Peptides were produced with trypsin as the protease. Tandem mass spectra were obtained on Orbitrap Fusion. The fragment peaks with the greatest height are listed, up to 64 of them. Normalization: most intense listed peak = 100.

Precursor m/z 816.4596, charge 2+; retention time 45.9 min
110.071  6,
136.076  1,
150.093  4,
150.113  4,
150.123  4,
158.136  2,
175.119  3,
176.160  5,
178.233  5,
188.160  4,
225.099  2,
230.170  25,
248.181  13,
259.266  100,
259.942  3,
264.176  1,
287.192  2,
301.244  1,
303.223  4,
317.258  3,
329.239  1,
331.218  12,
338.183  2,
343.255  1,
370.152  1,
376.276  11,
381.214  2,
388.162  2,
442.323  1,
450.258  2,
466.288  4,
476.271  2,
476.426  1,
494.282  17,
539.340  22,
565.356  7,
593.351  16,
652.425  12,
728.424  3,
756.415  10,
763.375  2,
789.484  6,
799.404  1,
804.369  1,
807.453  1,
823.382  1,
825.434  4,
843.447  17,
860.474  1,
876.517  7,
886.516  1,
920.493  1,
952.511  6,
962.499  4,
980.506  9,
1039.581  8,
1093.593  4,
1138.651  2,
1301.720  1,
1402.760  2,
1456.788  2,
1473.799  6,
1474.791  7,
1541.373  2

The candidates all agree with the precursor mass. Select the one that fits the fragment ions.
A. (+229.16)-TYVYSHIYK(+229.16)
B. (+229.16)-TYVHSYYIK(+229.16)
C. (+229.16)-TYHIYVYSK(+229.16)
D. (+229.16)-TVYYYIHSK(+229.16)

Chosen: A ((+229.16)-TYVYSHIYK(+229.16)).

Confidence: 90%
Explained peaks: {"imm H": 110.071, "imm Y": 136.076, "int(SH)": 225.099, "tag ion": 230.170, "a1": 303.223, "b1": 331.218, "int(SHI)": 338.183, "int(YSH-H2O)": 370.152, "y1": 376.276, "int(YSH)": 388.162, "a2": 466.288, "b2-H2O": 476.271, "b2": 494.282, "y2": 539.340, "a3": 565.356, "b3": 593.351, "y3": 652.425, "a4": 728.424, "b4": 756.415, "y4": 789.484, "p-H2O 2+": 807.453, "b5-H2O": 825.434, "b5": 843.447, "y5": 876.517, "a6": 952.511, "b6-H2O": 962.499, "b6": 980.506, "y6": 1039.581, "b7": 1093.593, "y7": 1138.651, "y8": 1301.720}